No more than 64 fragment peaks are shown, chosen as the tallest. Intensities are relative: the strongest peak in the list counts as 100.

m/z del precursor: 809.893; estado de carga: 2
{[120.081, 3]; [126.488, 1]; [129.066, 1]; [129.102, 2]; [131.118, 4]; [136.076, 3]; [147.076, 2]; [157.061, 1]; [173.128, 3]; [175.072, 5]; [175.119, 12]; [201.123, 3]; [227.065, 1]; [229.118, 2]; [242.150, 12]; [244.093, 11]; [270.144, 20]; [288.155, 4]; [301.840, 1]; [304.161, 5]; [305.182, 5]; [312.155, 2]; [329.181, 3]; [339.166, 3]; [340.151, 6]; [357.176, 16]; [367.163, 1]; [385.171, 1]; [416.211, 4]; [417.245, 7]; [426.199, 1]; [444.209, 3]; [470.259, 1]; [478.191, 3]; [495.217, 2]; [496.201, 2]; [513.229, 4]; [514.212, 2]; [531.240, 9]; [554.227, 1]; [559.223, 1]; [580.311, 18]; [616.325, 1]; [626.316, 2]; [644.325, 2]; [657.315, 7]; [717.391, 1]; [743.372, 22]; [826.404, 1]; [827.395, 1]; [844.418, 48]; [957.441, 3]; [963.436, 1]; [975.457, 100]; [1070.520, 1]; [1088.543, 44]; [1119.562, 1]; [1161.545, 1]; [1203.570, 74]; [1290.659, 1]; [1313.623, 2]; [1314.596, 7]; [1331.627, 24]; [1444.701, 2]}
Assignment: SSLQDIMTYYLER
Probability correct: 99%
Modifications: none
Calculated monoisotopic mass: 1617.7709 Da
Bonds covered: 11 of 12
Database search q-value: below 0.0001
Species: Sordaria macrospora
Neutral mass: 1617.771 Da
Order not fixed by the main ion series: none
Fragment assignments: 175.119 y1 +R | 304.161 y2 +E | 417.245 y3 +L | 580.311 y4 +Y | 743.372 y5 +Y | 844.418 y6 +T | 975.457 y7 +M | 1088.543 y8 +I | 1203.570 y9 +D | 1331.627 y10 +Q | 1444.701 y11 +L | 175.072 b2 +SS | 288.155 b3 +L | 416.211 b4 +Q | 531.240 b5 +D | 644.325 b6 +I | 826.404 y6-H2O | 827.395 y6-NH3 | 957.441 y7-H2O | 1313.623 y10-H2O | 1314.596 y10-NH3 | 657.315 y10-H2O²⁺ | 157.061 b2-H2O | 270.144 b3-H2O | 513.229 b5-H2O | 514.212 b5-NH3 | 626.316 b6-H2O | 147.076 a2 | 616.325 a6 | 173.128 int. SL-CO | 201.123 int. SL | 229.118 int. DI | 242.150 int. LQ | 244.093 int. QD | 329.181 int. SLQ | 357.176 int. LQD | 444.209 int. SLQD | 470.259 int. LQDI | 559.223 int. MTYY | 136.076 immonium Y

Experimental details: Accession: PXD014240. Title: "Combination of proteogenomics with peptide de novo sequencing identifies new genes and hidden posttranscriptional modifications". Material from Sordaria macrospora was analysed. Recorded for this sample: strain: R19027 (wild type); genotype: wild type; genome: PRJNA391581; material: mycelium; time: 7 days; medium: BMM liquid medium; method: trypsin digestion, pH 8. For digestion, trypsin was used.